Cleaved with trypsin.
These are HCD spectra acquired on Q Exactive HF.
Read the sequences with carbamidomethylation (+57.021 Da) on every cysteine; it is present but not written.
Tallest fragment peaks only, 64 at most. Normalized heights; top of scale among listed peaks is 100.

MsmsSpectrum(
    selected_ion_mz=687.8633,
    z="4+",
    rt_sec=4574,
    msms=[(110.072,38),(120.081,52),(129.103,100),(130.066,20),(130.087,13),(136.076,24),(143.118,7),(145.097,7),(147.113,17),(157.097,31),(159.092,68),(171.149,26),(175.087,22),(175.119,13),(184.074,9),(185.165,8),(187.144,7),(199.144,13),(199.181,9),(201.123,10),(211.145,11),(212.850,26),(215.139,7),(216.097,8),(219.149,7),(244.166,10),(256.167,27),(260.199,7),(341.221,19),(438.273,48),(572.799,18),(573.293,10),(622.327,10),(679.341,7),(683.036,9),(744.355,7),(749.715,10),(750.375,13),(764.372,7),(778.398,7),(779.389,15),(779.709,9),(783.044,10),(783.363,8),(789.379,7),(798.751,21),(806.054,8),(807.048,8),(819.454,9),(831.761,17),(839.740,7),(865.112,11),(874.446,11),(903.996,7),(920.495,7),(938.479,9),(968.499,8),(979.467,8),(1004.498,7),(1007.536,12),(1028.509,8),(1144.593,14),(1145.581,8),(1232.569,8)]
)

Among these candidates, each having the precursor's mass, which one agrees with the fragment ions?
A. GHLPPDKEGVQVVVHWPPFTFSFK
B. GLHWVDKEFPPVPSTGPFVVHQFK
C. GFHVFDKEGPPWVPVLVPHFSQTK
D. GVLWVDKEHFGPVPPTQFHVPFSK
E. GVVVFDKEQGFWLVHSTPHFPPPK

Option E.

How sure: 0.99
Ions assigned: 110.072: imm(H), 120.081: imm(F), 129.103: a2, 130.087: y1-NH3, 147.113: y1, 157.097: b2, 159.092: imm(W), 171.149: internal VV-CO, 199.144: internal VV, 244.166: y2, 256.167: b3, 341.221: y3, 438.273: y4, 572.799: y10 2+, 622.327: y11 2+, 749.715: y19 3+, 798.751: y20 3+, 819.454: y7, 831.761: y21 3+, 920.495: y8, 1007.536: y9, 1144.593: y10